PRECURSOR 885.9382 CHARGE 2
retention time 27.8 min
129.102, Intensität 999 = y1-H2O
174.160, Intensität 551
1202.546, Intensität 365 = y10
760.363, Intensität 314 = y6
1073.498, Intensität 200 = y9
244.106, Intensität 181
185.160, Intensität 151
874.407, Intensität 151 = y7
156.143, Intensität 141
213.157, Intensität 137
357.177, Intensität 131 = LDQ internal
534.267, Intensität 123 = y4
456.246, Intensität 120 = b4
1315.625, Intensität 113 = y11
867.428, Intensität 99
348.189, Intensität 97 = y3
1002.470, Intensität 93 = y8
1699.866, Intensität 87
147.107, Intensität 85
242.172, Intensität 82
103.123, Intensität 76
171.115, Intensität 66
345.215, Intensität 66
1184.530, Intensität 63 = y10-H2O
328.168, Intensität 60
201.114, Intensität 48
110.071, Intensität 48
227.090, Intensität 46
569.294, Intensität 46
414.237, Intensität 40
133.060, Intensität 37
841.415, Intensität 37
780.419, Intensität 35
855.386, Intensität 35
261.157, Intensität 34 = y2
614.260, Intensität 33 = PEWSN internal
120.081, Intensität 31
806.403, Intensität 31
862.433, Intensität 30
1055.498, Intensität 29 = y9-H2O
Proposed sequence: VLDQIEAQNPEWSNK (0.99)
Modified residues: none
Monoisotopic mass: 1769.8584 Da
Mass error: +1.9 ppm
Bonds covered: 9 of 14

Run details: The proteins had been digested by trypsin.